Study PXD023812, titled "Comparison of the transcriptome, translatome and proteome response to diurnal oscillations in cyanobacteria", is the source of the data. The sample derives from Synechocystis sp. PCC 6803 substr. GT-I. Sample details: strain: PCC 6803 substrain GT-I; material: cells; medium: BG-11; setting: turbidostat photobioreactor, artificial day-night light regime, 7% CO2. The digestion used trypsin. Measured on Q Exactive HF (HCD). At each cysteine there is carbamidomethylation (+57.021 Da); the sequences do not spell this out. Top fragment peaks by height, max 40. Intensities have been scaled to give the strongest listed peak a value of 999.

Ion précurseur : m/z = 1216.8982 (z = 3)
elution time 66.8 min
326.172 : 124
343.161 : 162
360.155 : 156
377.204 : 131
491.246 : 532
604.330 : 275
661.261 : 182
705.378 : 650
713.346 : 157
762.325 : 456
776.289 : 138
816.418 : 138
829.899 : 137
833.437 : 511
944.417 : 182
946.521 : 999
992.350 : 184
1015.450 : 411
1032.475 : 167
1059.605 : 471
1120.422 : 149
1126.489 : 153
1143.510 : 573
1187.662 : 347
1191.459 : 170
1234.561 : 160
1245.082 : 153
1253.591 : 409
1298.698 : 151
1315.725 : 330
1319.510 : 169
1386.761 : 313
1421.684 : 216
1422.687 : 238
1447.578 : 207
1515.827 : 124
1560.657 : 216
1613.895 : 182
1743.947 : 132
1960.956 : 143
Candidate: VQDLEQCAAQPDFWDDTDQAQQILQTLNETK (0.99)
Modifications: only the fixed ones; Formula: C155H238N42O58S; Error: +1.1 ppm; Explained intensity: 70%; Backbone bonds with an ion: 16 of 30; Protein match: Peptide chain release factor 2 (prfB, P74476); Observed mass: 3647.673 Da; Order not fixed by the main ion series: V1-D3, L4-Q6, C7-A8, P11-W14, D15-Q19, E29-K31
Peak labels:
343.16  b(3)
360.16  internal PDF
377.20  y(3)
491.25  y(4)
604.33  y(5)
661.26  internal PDFWD
705.38  y(6)
713.35  b(6)
776.29  internal PDFWDD
833.44  y(7)
944.42  b(8)
946.52  y(8)
1015.45  b(9)
1059.61  y(9)
1126.49  b(10)-NH3
1143.51  b(10)
1187.66  y(10)
1245.08  y(21)-NH3²⁺
1253.59  y(21)²⁺
1298.70  y(11)-NH3
1315.73  y(11)
1386.76  y(12)
1960.96  y(17)